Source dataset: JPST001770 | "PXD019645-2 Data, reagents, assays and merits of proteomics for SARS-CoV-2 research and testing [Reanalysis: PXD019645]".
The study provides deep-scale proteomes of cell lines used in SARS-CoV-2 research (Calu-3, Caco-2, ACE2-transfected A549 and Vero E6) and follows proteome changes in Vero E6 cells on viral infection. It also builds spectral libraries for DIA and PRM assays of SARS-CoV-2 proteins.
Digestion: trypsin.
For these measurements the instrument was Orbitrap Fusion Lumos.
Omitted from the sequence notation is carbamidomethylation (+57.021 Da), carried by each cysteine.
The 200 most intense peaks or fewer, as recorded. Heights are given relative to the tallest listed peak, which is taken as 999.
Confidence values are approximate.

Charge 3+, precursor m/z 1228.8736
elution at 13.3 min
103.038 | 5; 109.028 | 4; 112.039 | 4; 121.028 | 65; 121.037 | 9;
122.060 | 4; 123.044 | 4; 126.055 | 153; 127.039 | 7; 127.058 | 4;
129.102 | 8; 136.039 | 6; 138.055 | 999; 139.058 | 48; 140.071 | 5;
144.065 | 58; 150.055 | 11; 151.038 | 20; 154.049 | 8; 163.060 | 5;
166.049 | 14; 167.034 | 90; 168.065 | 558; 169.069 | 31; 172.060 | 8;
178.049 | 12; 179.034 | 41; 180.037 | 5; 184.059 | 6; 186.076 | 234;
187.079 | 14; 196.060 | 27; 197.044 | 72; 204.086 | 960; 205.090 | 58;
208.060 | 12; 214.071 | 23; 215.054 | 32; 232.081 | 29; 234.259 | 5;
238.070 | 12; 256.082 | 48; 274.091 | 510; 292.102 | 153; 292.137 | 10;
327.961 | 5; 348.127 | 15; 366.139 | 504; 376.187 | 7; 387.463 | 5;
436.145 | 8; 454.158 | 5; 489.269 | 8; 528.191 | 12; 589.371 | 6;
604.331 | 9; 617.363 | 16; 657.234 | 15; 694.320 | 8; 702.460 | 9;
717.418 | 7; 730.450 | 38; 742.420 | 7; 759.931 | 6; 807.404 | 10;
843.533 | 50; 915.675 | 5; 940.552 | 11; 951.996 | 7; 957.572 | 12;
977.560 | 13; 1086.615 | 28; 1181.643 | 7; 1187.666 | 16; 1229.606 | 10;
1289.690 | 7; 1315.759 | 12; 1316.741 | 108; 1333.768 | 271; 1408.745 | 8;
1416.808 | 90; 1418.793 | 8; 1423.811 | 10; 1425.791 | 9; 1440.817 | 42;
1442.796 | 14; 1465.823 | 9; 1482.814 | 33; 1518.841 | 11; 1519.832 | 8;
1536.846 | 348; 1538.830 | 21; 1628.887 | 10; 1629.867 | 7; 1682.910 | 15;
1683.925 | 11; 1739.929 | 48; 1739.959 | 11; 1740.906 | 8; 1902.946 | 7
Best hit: KLDFIILN(+2350.83)ETK
Estimated confidence: 0.90
PTMs: an N-glycan of composition HexNAc4Hex5Fuc1NeuAc2 on N8 | Formula: C152H250N20O83 | Backbone bonds with an ion: 7 of 10 | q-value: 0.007 | Neutral mass: 3683.599 Da | Order taken from the database: K1-D3, F4-I5
Fragment matches: ox HexNAc fragment at 138.055 | ox HexNAc at 204.086 | ox HexNAc-2H2O at 168.065 | ox NeuAc-H2O at 274.091 | ox HexHexNAc at 366.139 | Y1 at 1536.846 | Y0 at 1333.768 | ox HexNAc-H2O at 186.076 | ox NeuAc at 292.102 | ox HexNAc fragment at 144.065 | ox HexNAc isotope at 205.090 | b7 at 843.533 | Y2 at 1739.929 | ox HexNAc fragment isotope at 139.058 | b6 at 730.450 | ox HexNAc-2H2O isotope at 169.069 | b9 at 1086.615 | b10 at 1187.666 | b5 at 617.363 | Y1+Fuc at 1682.910 | ox HexHexNAcNeuAc at 657.234 | ox HexNAc-H2O isotope at 187.079 | y8 at 977.560 | b8 at 957.572 | ox Hex2HexNAc at 528.191 | Y1+Fuc isotope at 1683.925 | b8-NH3 at 940.552 | internal LDFI at 489.269 | y1-H2O at 129.102 | internal LDF at 376.187 | a5 at 589.371